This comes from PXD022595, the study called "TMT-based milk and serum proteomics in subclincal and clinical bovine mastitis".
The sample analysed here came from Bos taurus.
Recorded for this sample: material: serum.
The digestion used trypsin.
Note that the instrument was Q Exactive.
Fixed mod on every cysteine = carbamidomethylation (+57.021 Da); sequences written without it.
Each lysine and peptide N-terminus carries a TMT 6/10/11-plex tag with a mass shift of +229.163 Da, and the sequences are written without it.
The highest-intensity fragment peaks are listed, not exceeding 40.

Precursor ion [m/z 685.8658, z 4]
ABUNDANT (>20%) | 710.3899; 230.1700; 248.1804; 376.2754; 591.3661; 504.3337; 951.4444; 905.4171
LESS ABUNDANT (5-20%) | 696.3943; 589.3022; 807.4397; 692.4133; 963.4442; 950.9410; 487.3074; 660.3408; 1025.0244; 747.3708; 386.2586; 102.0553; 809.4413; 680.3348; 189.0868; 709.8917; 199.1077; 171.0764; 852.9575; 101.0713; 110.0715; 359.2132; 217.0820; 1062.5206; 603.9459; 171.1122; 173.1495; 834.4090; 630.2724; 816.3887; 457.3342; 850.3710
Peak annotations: 376.2754 y1; 504.3337 y2; 591.3661 y3; 692.4133 y4; 807.4397 y5; 359.2132 b1; 589.3022 b3; 660.3408 b4; 747.3708 b5; 834.4090 b6; 963.4442 b7; 1062.5206 b8; 710.3899 b9^2+; 809.4413 b11^2+; 852.9575 b12^2+; 1025.0244 b15^2+; 487.3074 y2-17; 816.3887 b6-18; 171.0764 internal-TS-18; 171.1122 internal-PT-28; 189.0868 internal-TS; 199.1077 internal-PT; 217.0820 internal-SE; 457.3342 internal-VK; 630.2724 internal-PTSTQD; 101.0713 Q immonium; 102.0553 E immonium; 230.1700 whole tag
Plausible peptides:
1. ETEASSEVKPTSTQDTSQK (firm, 99%)
Modified residues: only the fixed ones; Calculated monoisotopic mass: 2739.4383 Da; Precursor mass error: -1.5 ppm; Cleavages seen: 15 of 18; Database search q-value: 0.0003; Observed mass: 2739.434 Da